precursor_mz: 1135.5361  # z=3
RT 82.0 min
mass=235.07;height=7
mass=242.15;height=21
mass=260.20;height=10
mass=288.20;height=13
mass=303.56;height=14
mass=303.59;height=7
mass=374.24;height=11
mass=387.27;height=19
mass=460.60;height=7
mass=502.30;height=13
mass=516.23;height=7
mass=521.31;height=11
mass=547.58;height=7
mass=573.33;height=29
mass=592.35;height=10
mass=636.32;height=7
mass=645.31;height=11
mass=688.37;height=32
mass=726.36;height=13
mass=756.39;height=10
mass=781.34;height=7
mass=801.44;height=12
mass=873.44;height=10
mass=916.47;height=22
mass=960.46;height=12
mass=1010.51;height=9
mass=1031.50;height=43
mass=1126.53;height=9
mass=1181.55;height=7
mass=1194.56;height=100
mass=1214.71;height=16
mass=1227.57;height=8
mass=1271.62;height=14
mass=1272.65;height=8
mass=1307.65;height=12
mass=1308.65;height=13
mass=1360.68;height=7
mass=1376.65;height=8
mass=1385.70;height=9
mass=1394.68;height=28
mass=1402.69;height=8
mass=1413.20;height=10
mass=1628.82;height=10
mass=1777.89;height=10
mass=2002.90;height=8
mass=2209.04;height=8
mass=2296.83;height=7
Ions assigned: y2 +LR = 288.20 | y3 +V = 387.27 | y4 +D = 502.30 | y5 +A = 573.33 | y6 +D = 688.37 | y7 +I = 801.44 | y8 +D = 916.47 | y9 +D = 1031.50 | y10 +Y = 1194.56 | y11 +I = 1307.65 | y12 +S = 1394.68 | y18 = 2002.90 | b4 = 516.23 | b6 +PI = 726.36 | b7 +F = 873.44 | b8 +S = 960.46 | b11++ +LDT = 645.31 | b12 +I = 1402.69 | y12-H2O = 1376.65 | b11-H2O = 1271.62 | b11-H2O++ = 636.32 | b12-NH3 = 1385.70 | int. SM(+15.99) = 235.07 | y11 isotope = 1308.65
Call: (+27.99)-TEEKPIFSLDTISSAESM(+15.99)SIYDDIDADVLR, favoured, 65%; TEEK(+27.99)PIFSLDTISSAESM(+15.99)SIYDDIDADVLR, outside chance, 20%
From protein: ATP synthase F(1) complex subunit gamma, mitochondrial (ATP5F1C, P05631); Residues: 198-227; Species: Bos taurus

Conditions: organism=Bos taurus. The sample: strain: German Holstein; material: kidney cortex and medulla; medium: total mixed ration, 15% crude protein. For digestion, trypsin was used. The measurements were made on Q Exactive HF.